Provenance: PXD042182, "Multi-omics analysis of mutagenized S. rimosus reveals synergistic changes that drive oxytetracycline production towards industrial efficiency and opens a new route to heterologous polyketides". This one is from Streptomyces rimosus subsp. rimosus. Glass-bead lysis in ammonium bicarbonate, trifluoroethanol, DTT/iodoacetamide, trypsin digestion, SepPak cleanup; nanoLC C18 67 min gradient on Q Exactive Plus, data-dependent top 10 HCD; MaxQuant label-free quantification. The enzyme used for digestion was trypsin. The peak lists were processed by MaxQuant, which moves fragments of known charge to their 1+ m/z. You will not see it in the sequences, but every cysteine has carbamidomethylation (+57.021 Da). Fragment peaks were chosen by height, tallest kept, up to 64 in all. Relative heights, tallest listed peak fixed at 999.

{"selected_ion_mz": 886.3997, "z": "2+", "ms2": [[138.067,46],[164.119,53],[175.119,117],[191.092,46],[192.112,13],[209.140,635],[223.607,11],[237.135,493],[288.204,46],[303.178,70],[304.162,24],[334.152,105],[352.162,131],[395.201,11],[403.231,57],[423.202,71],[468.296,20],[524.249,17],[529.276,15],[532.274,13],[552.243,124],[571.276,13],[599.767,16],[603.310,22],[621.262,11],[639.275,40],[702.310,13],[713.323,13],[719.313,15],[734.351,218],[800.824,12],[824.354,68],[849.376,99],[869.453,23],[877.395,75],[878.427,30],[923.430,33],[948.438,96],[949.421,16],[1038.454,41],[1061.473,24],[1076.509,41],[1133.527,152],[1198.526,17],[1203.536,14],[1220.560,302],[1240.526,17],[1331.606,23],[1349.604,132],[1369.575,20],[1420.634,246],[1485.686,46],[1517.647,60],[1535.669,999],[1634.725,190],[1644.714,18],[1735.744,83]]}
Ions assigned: y1 = 175.119, y2 = 304.162, y3 = 403.231, y4 = 532.274, y5 = 603.310, y6 = 734.351, y7 = 849.376, y9 = 1076.509, y10 = 1133.527, y11 = 1220.560, y12 = 1349.604, y13 = 1420.634, y14 = 1535.669, y15 = 1634.725, b2 = 237.135, b3 = 352.162, b4 = 423.202, b5 = 552.243, b6 = 639.275, b8 = 824.354, b9 = 923.430, b10 = 1038.454, b12 = 1240.526, b13 = 1369.575, y11-NH3 = 1203.536, y13-NH3++ = 702.310, y14-H2O = 1517.647, b3-H2O = 334.152, b6-H2O = 621.262, a2 = 209.140, a5 = 524.249, precursor-H2O++ = 877.395
Peptide candidates:
  HVDAESGQVDMAEVER (prob. 0.99)
PTMs: none; Molecular formula: C71H114N22O29S; Theoretical neutral mass: 1770.7843 Da; Matched intensity: 85%; Bonds covered: 15 of 15; Taxon: Streptomyces rimosus; Precursor neutral mass: 1770.785 Da; Termini: one end was not made by the enzyme; Order not fixed by the main ion series: none